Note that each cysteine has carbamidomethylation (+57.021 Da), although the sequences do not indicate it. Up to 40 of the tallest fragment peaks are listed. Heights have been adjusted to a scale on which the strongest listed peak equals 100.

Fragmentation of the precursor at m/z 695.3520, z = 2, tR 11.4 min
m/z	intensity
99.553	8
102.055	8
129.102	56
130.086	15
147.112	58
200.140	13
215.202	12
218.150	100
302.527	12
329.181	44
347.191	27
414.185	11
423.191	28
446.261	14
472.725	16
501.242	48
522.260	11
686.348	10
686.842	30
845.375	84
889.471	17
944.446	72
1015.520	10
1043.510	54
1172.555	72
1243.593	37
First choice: RTQDGGTEVVEAK (prob. 0.99)
PTMs: none | Calculated mass: 1388.6896 Da | Precursor mass error: -0.1 ppm | Observed mass: 1388.689 Da | Stretches of unproven order: R1-D4, G5-E8
Fragment ions: [(218.150, "y2"), (845.375, "b8"), (1172.555, "b11"), (944.446, "b9"), (147.112, "y1"), (129.102, "y1-H2O"), (1043.510, "b10"), (501.242, "b4"), (329.181, "y3-H2O"), (1243.593, "b12"), (686.842, "parent-NH3^2+"), (423.191, "b8^2+"), (347.191, "y3"), (889.471, "y9"), (472.725, "b9^2+"), (130.086, "y1-NH3"), (446.261, "y4"), (200.140, "y2-H2O"), (414.185, "b8-H2O^2+"), (522.260, "b10^2+"), (686.348, "parent-H2O^2+"), (1015.520, "a10"), (102.055, "imm. E")]

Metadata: Enzymatic digestion was performed using trypsin. Source instrument: Q Exactive HF.